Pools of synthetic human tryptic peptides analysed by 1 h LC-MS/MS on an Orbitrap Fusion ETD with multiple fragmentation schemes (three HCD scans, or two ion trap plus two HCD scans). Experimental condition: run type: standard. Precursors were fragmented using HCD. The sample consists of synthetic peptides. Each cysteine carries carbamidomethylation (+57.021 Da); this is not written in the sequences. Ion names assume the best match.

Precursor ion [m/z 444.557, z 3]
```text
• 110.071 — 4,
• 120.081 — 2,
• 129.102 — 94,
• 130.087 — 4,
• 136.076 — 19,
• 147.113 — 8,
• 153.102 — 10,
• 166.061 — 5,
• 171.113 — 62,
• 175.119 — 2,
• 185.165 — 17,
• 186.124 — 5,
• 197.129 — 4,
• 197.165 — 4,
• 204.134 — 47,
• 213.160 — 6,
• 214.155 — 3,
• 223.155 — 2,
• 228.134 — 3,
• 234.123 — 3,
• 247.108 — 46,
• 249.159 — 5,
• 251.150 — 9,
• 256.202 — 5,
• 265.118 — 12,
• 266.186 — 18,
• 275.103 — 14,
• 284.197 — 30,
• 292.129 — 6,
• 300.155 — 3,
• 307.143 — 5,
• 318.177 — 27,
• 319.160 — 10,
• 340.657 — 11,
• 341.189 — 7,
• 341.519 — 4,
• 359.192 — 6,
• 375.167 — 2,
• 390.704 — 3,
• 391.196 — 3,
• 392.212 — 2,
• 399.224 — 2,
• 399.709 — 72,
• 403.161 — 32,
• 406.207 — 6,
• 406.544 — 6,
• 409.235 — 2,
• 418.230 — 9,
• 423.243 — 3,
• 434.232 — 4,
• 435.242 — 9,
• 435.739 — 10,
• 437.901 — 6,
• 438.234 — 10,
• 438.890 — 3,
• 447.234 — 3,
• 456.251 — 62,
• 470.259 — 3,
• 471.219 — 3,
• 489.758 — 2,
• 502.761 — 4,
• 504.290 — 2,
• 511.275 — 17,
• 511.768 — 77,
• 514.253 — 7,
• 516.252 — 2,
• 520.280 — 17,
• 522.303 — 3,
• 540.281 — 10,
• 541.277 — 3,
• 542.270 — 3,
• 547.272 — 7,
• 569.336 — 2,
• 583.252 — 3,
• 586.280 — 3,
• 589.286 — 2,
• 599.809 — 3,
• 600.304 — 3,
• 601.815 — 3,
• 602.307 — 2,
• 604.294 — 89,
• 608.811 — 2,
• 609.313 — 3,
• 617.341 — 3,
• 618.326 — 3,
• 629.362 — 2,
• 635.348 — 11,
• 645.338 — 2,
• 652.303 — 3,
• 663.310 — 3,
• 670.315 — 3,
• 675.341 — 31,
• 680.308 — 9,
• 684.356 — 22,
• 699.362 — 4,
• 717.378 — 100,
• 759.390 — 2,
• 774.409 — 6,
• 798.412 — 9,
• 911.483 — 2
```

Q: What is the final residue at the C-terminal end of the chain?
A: K, lysine.

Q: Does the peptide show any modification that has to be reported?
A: No, nothing to report.

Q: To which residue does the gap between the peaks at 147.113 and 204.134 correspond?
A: The gap equals 57.021 and corresponds to glycine (G), which has a residue mass of 57.021.

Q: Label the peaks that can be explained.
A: 129.10 [y1-H2O]; 511.77 [y9-NH3²⁺]; 399.71 [y7²⁺]; 456.25 [y8²⁺]; 204.13 [y2]; 403.16 [b3-H2O]; 318.18 [y6²⁺]; 136.08 [imm(Y)]; 511.28 [y9-H2O²⁺]; 520.28 [y9²⁺]; 275.10 [b2-H2O]; 265.12 [a2]; 635.35 [y6]; 798.41 [y7]; 147.11 [y1]; 186.12 [y2-H2O]; 130.09 [y1-NH3]; 390.70 [y7-H2O²⁺]; 391.20 [y7-NH3²⁺]; 601.82 [y10²⁺]; 617.34 [y6-H2O]; 618.33 [y6-NH3]; 392.21 [y4]

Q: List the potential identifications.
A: {"EYQLYSRTSGK": "very high"}

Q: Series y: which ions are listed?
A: y1, y2, y4, y6, y7, y8, y9 and y10.

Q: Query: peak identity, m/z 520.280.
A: The ion y9²⁺ gives the peak at m/z 520.280; it corresponds to the last 9 residues (QLYSRTSGK), charge 2+.